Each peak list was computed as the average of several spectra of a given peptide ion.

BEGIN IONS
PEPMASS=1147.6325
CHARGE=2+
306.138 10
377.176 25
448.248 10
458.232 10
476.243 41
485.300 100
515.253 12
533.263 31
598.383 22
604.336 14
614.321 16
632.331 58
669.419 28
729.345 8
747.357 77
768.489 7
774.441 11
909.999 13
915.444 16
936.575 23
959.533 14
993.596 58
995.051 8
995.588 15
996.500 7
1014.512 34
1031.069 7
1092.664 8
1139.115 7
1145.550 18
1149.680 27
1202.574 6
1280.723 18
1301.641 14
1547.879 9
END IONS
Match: SFAAVGVDPAVMGVGPAVAIPAAVK
Chance of being right: 99%
Lower-ranked matches: none found
Modifications: none
Chemical formula: C105H172N26O29S
Theoretical neutral mass: 2293.2504 Da
Backbone bonds with an ion: 16 of 24
Ions assigned: {"306.138": "b3", "377.176": "b4", "448.248": "a5", "458.232": "b5-H2O", "476.243": "b5", "485.300": "y5", "515.253": "b6-H2O", "533.263": "b6", "598.383": "y6", "604.336": "a7", "614.321": "b7-H2O", "632.331": "b7", "669.419": "y7", "729.345": "b8-H2O", "747.357": "b8", "768.489": "y8", "774.441": "y17(2+)", "909.999": "y20(2+)", "915.444": "b10", "936.575": "y10", "959.533": "y21(2+)", "993.596": "y11", "995.051": "y22(2+)", "996.500": "b11-H2O", "1014.512": "b11", "1092.664": "y12", "1145.550": "b12", "1149.680": "y13", "1202.574": "b13", "1280.723": "y14", "1301.641": "b14", "1547.879": "y17"}

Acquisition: Taxonomy: Zea mays. The method of fragmentation was CID.